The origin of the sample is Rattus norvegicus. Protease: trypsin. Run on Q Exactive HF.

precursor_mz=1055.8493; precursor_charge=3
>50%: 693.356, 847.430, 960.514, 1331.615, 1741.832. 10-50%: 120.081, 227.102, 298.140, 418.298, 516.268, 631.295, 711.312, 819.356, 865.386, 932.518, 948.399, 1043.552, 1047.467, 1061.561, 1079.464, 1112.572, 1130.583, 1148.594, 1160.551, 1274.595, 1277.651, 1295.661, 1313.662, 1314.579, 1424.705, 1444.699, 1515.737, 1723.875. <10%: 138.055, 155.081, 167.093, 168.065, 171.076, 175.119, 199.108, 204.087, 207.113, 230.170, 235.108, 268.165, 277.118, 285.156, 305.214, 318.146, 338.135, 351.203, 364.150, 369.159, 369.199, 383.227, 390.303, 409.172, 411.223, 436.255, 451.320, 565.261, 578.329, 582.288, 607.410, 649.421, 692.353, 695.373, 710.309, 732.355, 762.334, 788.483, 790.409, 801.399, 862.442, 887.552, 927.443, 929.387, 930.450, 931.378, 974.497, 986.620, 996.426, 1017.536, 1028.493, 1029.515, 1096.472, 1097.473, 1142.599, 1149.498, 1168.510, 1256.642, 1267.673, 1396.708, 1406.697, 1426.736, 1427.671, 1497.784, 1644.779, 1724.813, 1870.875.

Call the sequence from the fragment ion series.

For precursor m/z 1055.8493 and charge 3+: neutral mass 3164.526 Da.

The y series goes from the C-terminus, and its starting value is water plus a proton (19.018):
y1 175.119: +156.101 = R
y2 369.199: +194.080 = H(+57.02)
y3 516.268: +147.069 = F
y4 631.295: +115.027 = D
y5 762.334: +131.039 = M
y6 819.356: +57.022 = G
y7 948.399: +129.043 = E
y8 1047.467: +99.068 = V
y9 1160.551: +113.084 = L/I
y10 1274.595: +114.044 = N
y11 1331.615: +57.020 = G
y12 1444.699: +113.084 = L/I
y13 1515.737: +71.038 = A
y14 1644.779: +129.042 = E
y15 1741.832: +97.053 = P
y16 1870.875: +129.043 = E
The gap from the last y ion to the whole peptide (MH+) is 1294.66, which corresponds to unidentified residues

For the b series, read from the N-terminus and start from a proton (1.007):
b1 418.298: +417.291 = L/I with the terminal +304.21
b2 578.329: +160.031 = C(+57.02)
b3 693.356: +115.027 = D
b4 790.409: +97.053 = P
b5 847.430: +57.021 = G
b6 960.514: +113.084 = L/I
b7 1061.561: +101.047 = T
b8 1148.594: +87.033 = S
b9 1295.661: +147.067 = F
b10 1424.705: +129.044 = E

Match = [+304.2071]-IC[+57.0215]DPGLTSFEPEALGNLVEGMDFH[+57.0215]R, mass (calc.) = 3164.523 Da. The masses do not tell L from I, so that choice is not read from the ladders.

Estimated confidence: 90%
Marked peaks:
* 120.08 = immonium F
* 155.08 = internal PG
* 175.12 = y1
* 199.11 = internal EP-CO
* 207.11 = internal SF-CO
* 227.10 = internal EP
* 235.11 = internal SF
* 268.17 = internal PGL
* 277.12 = internal FE
* 285.16 = internal LGN
* 298.14 = internal PEA
* 305.21 = cleaved tag
* 364.15 = internal SFE
* 369.20 = y2
* 390.30 = a1
* 411.22 = internal PEAL
* 418.30 = b1
* 516.27 = y3
* 578.33 = b2
* 582.29 = internal PEALGN
* 631.30 = y4
* 693.36 = b3
* 762.33 = y5
* 790.41 = b4
* 819.36 = y6
* 847.43 = b5
* 931.38 = y7-NH3
* 932.52 = a6
* 948.40 = y7
* 960.51 = b6
* 1043.55 = b7-H2O
* 1047.47 = y8
* 1061.56 = b7
* 1130.58 = b8-H2O
* 1148.59 = b8
* 1160.55 = y9
* 1267.67 = a9
* 1274.60 = y10
* 1277.65 = b9-H2O
* 1295.66 = b9
* 1314.58 = y11-NH3
* 1331.62 = y11
* 1396.71 = a10
* 1406.70 = b10-H2O
* 1424.71 = b10
* 1427.67 = y12-NH3
* 1444.70 = y12
* 1515.74 = y13
* 1644.78 = y14
* 1724.81 = y15-NH3
* 1741.83 = y15
* 1870.88 = y16